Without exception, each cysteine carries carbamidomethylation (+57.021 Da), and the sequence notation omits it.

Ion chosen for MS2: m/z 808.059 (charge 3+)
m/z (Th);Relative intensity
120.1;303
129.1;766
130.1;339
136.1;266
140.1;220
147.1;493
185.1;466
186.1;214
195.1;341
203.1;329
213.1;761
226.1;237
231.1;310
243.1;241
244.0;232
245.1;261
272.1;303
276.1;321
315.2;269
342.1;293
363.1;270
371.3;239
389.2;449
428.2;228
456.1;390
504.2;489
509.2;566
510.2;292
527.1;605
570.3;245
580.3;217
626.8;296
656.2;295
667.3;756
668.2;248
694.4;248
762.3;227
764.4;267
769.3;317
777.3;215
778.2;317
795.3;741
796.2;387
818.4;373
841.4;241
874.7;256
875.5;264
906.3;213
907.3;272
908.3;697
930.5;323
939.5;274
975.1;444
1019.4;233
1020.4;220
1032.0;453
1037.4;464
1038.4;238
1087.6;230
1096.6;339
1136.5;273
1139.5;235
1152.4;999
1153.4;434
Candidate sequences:
  ETENAELKNQIDELQYDLEK - 0.99
Modified residues: none
Formula: C103H164N26O41
Calculated mass: 2421.1547 Da
Explained intensity: 61%
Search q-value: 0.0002
Protein: E3 ubiquitin-protein ligase Bre1 (Bre1, Q9VRP9)
Protein positions: 266-285
Taxon: Drosophila melanogaster
Precursor neutral mass: 2421.155 Da
Residues whose order the peaks leave open: E1-T2, E6-L7, K8-I11
Fragment ions: [(147.1, "y1"), (276.1, "y2"), (389.2, "y3"), (195.1, "y3^2"), (504.2, "y4"), (667.3, "y5"), (795.3, "y6"), (908.3, "y7"), (1037.4, "y8"), (1152.4, "y9"), (818.4, "y13^2"), (939.5, "y15^2"), (975.1, "y16^2"), (1032.0, "y17^2"), (1096.6, "y18^2"), (231.1, "b2"), (129.1, "y1-H2O"), (371.3, "y3-H2O"), (777.3, "y6-H2O"), (1019.4, "y8-H2O"), (1087.6, "y18-H2O^2"), (213.1, "b2-H2O"), (342.1, "b3-H2O"), (656.2, "b6-H2O"), (769.3, "b7-H2O"), (1139.5, "b10-H2O"), (570.3, "b10-H2O^2"), (203.1, "a2"), (626.8, "b11-H2O^2 or y15^3"), (136.1, "imm. Y"), (668.2, "y5 isotope"), (796.2, "y6 isotope"), (1038.4, "y8 isotope"), (1153.4, "y9 isotope")]

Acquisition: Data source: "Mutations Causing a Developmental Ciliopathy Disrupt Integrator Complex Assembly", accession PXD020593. Organisms in this study: Drosophila melanogaster and Homo sapiens. Digested with trypsin. Acquisition was done on Orbitrap Fusion. Fragment tolerance: 0.5 m/z.